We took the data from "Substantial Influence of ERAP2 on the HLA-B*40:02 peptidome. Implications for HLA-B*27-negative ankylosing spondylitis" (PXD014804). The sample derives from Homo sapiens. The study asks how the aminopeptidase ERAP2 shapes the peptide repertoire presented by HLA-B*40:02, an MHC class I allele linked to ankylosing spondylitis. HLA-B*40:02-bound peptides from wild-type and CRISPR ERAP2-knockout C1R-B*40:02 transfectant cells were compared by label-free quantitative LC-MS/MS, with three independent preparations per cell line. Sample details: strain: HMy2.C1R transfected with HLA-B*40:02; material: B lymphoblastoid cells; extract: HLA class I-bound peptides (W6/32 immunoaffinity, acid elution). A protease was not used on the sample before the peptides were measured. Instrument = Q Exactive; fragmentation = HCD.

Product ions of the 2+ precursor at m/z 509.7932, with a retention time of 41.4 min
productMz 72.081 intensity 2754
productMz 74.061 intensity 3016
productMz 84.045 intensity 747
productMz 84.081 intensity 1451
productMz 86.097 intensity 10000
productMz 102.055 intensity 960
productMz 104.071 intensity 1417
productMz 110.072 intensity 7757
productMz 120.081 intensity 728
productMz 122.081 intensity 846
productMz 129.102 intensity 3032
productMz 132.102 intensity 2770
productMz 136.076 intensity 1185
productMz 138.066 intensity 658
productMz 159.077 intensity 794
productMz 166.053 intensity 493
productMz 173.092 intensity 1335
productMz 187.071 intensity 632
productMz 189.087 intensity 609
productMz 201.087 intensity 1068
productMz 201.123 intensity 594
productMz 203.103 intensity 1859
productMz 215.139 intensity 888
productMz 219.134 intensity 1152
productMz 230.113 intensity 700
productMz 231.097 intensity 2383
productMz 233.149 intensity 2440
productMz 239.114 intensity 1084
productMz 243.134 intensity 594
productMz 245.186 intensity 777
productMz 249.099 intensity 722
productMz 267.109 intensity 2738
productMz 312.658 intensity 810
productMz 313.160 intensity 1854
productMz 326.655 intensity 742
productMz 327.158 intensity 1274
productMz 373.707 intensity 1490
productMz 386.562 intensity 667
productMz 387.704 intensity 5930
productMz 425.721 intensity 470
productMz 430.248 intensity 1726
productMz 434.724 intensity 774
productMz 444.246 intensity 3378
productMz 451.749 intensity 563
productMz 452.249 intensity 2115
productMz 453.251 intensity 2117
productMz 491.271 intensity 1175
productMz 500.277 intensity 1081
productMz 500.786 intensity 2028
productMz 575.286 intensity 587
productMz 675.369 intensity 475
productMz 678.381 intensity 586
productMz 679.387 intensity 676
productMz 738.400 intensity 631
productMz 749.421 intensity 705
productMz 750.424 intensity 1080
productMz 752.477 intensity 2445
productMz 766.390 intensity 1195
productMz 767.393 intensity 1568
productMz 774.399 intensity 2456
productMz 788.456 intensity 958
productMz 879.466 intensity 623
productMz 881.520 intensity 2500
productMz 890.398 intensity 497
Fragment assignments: 132.102 (y1 +L) | 245.186 (y2 +I) | 752.477 (y6) | 881.520 (y7 +E) | 267.109 (b2 +HE) | 774.399 (b6) | 387.704 (b6(2+)) | 444.246 (b7(2+) +I) | 249.099 (b2-H2O) | 239.114 (a2) | 500.786 (p-H2O(2+)) | 203.103 (int ET-CO) | 231.097 (int ET) | 74.061 (Imm-T) | 84.045 (Imm-E-H2O) | 86.097 (Imm-L/I) | 102.055 (Imm-E) | 110.072 (Imm-H)
Ranked matches:
#1 HETRIHIL | 0.99
PTMs: none
Elemental formula: C45H75N15O12
Calculated monoisotopic mass: 1017.5720 Da
Mass error: -0.1 ppm
Source protein: Nuclear pore complex protein Nup205 (NUP205, Q92621)
Residues: 981-988
Protein's organism: Homo sapiens
Precursor neutral mass: 1017.572 Da